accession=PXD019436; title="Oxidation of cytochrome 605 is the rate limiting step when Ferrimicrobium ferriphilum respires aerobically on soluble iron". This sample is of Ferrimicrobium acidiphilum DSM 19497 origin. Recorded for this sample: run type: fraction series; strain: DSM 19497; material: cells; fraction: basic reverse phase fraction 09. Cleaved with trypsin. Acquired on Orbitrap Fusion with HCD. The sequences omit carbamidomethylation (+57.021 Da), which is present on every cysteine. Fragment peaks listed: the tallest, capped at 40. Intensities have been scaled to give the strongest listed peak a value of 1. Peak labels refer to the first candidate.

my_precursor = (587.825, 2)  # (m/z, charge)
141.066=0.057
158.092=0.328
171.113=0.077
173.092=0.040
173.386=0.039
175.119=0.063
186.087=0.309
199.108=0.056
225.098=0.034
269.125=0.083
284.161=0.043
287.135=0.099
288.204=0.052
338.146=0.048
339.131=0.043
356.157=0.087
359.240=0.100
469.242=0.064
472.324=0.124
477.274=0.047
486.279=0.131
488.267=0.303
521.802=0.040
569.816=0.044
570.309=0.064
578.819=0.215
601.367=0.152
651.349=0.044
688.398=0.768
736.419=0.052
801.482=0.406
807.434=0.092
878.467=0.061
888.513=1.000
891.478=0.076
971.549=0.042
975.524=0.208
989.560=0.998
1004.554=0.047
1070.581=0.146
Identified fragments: 175.119 (y1 +R) | 288.204 (y2 +L) | 359.240 (y3 +A) | 472.324 (y4 +L) | 601.367 (y5 +Q(deam)) | 688.398 (y6 +S) | 801.482 (y7 +L) | 888.513 (y8 +S) | 989.560 (y9 +T) | 186.087 (b2 +NA) | 287.135 (b3 +T) | 971.549 (y9-H2O) | 486.279 (y9-H2O++) | 521.802 (y10-H2O++) | 269.125 (b3-H2O) | 356.157 (b4-H2O) | 469.242 (b5-H2O) | 158.092 (a2) | 578.819 (precursor-H2O++) | 173.092 (int(AT))
Best hit: NATSLSQ(deam)LALR
ID confidence: very strong
Alternatives: nothing close
Formula: C49H87N15O18 | Intensity explained: 76% | Cleavages seen: 9 of 10 | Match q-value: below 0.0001 | Protein's organism: Ferrimicrobium acidiphilum